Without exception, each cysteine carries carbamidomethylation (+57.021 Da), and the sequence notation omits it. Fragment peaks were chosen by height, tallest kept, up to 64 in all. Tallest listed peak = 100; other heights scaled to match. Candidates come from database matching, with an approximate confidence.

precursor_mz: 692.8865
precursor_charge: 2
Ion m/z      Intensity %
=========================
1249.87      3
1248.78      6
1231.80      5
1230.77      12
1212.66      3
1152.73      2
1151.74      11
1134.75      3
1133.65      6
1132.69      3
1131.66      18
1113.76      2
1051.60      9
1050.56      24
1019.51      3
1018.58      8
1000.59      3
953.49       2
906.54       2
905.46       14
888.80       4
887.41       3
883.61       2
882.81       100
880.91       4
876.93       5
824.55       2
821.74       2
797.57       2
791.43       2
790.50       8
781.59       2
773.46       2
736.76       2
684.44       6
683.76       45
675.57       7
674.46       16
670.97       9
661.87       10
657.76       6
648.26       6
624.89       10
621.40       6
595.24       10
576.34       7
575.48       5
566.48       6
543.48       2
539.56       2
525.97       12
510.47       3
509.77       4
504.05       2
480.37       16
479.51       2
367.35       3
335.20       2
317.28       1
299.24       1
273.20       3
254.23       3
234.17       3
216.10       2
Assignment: K(+8.01)PTPENDDILVK(+8.01)
Match confidence: near certain
PTMs: a heavy SILAC label on K1 and a heavy SILAC label on K12
Chemical formula: C48[13C]12H101N11[15N]4O21
Calculated mass: 1383.7580 Da
Explained intensity: 51%
Precursor neutral mass: 1383.758 Da
Stretches of unproven order: P4-E5, N6-D7
Assigned peaks:
  234.17 b2
  254.23 y2
  317.28 b3-H2O
  335.20 b3
  367.35 y3
  480.37 y4
  525.97 y9++
  543.48 b5-H2O
  576.34 y10++
  624.89 y11++
  683.76 prec-H2O++
  773.46 b7-NH3
  790.50 b7
  791.43 b7 M+1
  824.55 y7
  887.41 b8-H2O
  905.46 b8
  906.54 b8 M+1
  1000.59 b9-H2O
  1018.58 b9
  1019.51 b9 M+1
  1050.56 y9
  1051.60 y9 M+1
  1131.66 b10
  1132.69 b10 M+1
  1133.65 y10-H2O
  1151.74 y10
  1152.73 y10 M+1
  1212.66 b11-H2O
  1230.77 b11
  1248.78 y11
  1249.87 y11 M+1

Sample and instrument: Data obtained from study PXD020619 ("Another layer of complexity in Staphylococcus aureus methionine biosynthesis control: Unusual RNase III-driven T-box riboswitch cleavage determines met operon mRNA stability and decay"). The specimen is from Staphylococcus aureus subsp. aureus str. Newman. The sample: strain: Newman; material: cells; medium: chemically defined medium without methionine; treatment: methionine addition after methionine deprivation; dose: 10 mM methionine. The digest was prepared with trypsin. MS2 resolution: low (0.5 m/z tolerance).